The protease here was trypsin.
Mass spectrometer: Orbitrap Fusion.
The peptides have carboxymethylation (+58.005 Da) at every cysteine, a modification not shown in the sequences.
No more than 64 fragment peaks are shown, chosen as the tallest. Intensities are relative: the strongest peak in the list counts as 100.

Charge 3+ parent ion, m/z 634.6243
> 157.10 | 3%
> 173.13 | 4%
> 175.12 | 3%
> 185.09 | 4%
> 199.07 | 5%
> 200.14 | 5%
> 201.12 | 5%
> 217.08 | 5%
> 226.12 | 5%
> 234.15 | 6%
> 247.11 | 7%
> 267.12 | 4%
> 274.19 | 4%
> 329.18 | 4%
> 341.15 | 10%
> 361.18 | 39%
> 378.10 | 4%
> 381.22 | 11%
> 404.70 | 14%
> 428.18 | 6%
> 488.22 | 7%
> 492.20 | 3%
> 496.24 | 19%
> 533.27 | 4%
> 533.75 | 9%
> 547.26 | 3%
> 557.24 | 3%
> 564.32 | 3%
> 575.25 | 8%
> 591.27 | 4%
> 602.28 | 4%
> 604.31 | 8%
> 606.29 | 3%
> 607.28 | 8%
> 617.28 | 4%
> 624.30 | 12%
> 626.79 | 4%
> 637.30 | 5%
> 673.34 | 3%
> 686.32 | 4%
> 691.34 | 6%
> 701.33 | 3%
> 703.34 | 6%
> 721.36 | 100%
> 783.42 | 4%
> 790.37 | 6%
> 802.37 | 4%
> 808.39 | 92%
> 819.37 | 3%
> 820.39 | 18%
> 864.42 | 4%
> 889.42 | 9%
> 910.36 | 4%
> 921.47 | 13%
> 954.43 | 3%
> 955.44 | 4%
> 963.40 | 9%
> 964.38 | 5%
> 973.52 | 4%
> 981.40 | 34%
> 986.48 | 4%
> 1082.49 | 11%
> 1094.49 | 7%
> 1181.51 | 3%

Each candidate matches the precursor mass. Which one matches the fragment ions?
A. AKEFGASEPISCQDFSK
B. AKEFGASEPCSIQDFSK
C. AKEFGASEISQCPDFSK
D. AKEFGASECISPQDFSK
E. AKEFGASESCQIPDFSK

Chosen: D (AKEFGASECISPQDFSK). Matched b and y ions per candidate: 11 for A, 11 for B, 10 for C, 20 for D and 10 for E.

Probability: 99%
Ion assignments: 721.36 is y6; 808.39 is y7; 361.18 is y6++; 981.40 is b9; 496.24 is y4; 820.39 is b8; 404.70 is y7++; 921.47 is y8; 624.30 is y5; 381.22 is y3; 1082.49 is y9; 341.15 is int. PQD; 963.40 is b9-H2O; 575.25 is int. PQDFS; 607.28 is y5-NH3; 604.31 is b6; 1094.49 is b10; 488.22 is int. PQDF; 691.34 is b7; 234.15 is y2; 703.34 is y6-H2O; 226.12 is int. PQ; 201.12 is int. IS; 964.38 is b9-NH3; 200.14 is b2; 199.07 is int. SE-H2O; 217.08 is int. SE; 173.13 is int. IS-CO; 185.09 is int. SP; 378.10 is int. SEC; 533.27 is b5; 329.18 is b3; 591.27 is b11++; 802.37 is b8-H2O; 606.29 is y5-H2O; 673.34 is b7-H2O; 1181.51 is b11; 157.10 is int. SP-CO